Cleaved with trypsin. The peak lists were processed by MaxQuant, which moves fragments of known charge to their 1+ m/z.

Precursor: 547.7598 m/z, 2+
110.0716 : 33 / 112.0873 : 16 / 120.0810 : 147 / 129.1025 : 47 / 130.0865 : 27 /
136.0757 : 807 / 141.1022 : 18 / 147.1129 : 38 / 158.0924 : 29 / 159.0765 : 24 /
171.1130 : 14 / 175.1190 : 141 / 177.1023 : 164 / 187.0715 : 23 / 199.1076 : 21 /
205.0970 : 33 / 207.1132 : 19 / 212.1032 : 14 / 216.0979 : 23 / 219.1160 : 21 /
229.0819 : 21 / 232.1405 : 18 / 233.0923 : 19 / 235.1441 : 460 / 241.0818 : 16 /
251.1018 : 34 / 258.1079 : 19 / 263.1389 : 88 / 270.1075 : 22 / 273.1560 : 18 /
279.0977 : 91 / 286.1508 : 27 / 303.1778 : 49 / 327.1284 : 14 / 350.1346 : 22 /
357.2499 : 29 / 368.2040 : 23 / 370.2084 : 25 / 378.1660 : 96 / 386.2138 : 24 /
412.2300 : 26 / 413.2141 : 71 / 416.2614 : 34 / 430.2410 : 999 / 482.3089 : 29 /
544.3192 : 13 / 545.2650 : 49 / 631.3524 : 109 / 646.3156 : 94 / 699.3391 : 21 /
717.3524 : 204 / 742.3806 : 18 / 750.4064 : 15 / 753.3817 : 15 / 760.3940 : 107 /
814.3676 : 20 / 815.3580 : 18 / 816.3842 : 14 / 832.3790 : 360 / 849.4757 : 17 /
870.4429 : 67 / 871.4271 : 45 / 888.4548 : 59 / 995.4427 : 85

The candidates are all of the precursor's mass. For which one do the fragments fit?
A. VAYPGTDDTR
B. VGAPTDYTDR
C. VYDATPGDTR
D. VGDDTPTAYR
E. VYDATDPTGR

E, namely VYDATDPTGR.

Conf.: near certain
Peak annotations: 112.09 -> imm R-NH3, 136.08 -> imm Y, 158.09 -> y1-NH3, 159.08 -> internal TG, 171.11 -> internal PT-CO, 175.12 -> y1, 187.07 -> internal DA, 199.11 -> internal PT, 232.14 -> y2, 235.14 -> a2, 251.10 -> internal YD-CO, 263.14 -> b2, 279.10 -> internal YD, 350.13 -> internal YDA, 378.17 -> b3, 412.23 -> y4-H2O, 413.21 -> y4-NH3, 430.24 -> y4, 545.27 -> y5, 646.32 -> y6, 699.34 -> y7-H2O, 717.35 -> y7, 814.37 -> y8-H2O, 815.36 -> y8-NH3, 832.38 -> y8, 995.44 -> y9